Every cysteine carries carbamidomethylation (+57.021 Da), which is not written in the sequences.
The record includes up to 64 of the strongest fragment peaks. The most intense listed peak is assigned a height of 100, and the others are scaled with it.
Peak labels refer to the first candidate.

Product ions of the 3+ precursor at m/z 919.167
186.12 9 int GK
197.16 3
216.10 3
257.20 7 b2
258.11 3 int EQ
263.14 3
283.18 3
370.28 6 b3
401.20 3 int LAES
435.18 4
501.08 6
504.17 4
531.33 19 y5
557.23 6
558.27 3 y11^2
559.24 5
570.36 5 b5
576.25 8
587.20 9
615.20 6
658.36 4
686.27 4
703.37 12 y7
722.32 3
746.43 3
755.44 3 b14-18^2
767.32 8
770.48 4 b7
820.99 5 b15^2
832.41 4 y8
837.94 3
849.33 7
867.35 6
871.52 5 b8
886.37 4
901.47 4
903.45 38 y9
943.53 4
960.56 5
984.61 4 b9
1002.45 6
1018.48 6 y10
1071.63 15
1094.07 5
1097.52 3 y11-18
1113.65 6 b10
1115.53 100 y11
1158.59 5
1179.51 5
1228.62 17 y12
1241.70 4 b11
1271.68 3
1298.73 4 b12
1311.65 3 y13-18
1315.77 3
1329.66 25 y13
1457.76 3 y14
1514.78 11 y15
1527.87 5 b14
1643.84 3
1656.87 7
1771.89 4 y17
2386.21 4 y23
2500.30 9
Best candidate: KKLAESITIEQGKTLPDAEGDVSRGL (secure)
PTMs: none
Matched intensity: 65%
Bonds covered: 17 of 25
Protein match: Probable methylmalonate-semialdehyde/malonate-semialdehyde dehydrogenase [acylating], mitochondrial (alh-8, P52713)
Precursor neutral mass: 2754.479 Da
Peptide ends: one end was not made by the enzyme

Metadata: The biological source of the sample is Caenorhabditis elegans. Digestion was done with chymotrypsin.